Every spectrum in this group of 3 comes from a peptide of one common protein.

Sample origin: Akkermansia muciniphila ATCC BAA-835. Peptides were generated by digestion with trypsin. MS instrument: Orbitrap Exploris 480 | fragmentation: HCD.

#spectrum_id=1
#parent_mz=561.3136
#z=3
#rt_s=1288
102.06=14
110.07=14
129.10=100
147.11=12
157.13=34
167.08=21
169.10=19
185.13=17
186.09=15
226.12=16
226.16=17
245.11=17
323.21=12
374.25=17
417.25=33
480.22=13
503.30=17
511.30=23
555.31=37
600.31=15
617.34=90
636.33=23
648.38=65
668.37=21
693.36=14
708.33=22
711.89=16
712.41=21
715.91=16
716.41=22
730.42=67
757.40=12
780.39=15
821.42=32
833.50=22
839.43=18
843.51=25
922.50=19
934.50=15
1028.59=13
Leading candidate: EEKPAVGQLLNEARK
Probability correct: 99%
Fragment assignments: 147.11 y1 | 374.25 y3 | 503.30 y4 | 617.34 y5 | 730.42 y6 | 843.51 y7 | 1028.59 y9 | 648.38 y12²⁺ | 839.43 b8 | 129.10 y1-H2O | 600.31 y5-NH3 | 712.41 y6-H2O | 636.33 b6-H2O | 693.36 b7-H2O | 821.42 b8-H2O | 934.50 b9-H2O | 102.06 a1 | 555.31 parent-H2O³⁺ | 169.10 PA internal | 186.09 GQ internal | 226.16 KP internal

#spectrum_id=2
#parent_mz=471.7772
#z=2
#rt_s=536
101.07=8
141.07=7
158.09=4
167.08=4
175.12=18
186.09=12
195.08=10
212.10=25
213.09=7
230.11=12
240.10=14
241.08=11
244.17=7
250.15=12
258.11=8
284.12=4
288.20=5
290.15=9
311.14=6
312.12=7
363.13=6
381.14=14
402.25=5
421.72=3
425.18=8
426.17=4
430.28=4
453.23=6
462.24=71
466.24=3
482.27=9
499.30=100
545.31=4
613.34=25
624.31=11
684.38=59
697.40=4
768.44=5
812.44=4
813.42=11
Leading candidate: IQRDALAR
Probability correct: 99%
Fragment assignments: 175.12 y1 | 430.28 y4 | 545.31 y5 | 697.40 b6 | 768.44 b7 | 158.09 y1-NH3 | 684.38 y6-NH3 | 812.44 y7-NH3 | 101.07 imm. Q
Probable second peptide in the scan: QEANPNLR/2 at m/z 471.24, with 258.11 b2 | 288.20 y2 | 402.25 y3 | 499.30 y4 | 613.34 y5 | 813.42 y7

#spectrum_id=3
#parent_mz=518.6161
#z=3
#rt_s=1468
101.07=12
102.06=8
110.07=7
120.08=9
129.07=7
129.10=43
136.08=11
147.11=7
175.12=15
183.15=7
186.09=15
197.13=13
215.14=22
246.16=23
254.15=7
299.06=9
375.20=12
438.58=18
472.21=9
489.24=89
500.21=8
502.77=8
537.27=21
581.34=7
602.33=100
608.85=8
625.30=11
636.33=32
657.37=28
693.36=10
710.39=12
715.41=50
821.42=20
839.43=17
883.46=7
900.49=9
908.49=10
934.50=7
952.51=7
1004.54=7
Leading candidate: EEKPAVGQLLNEAR
Probability correct: 99%
Fragment assignments: 175.12 y1 | 246.16 y2 | 375.20 y3 | 489.24 y4 | 602.33 y5 | 715.41 y6 | 900.49 y8 | 839.43 b8 | 952.51 b9 | 472.21 y4-NH3 | 883.46 y8-NH3 | 537.27 b5-H2O | 636.33 b6-H2O | 693.36 b7-H2O | 821.42 b8-H2O | 934.50 b9-H2O | 102.06 a1 | 186.09 GQ internal | 101.07 imm. Q

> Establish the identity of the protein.
Phenylalanine--tRNA ligase alpha subunit (pheS, B2UP39).

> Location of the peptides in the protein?
IQRDALAR (8-15), EEKPAVGQLLNEAR (52-65), EEKPAVGQLLNEARK (52-66).

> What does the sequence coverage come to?
23 of its 341 residues (7%).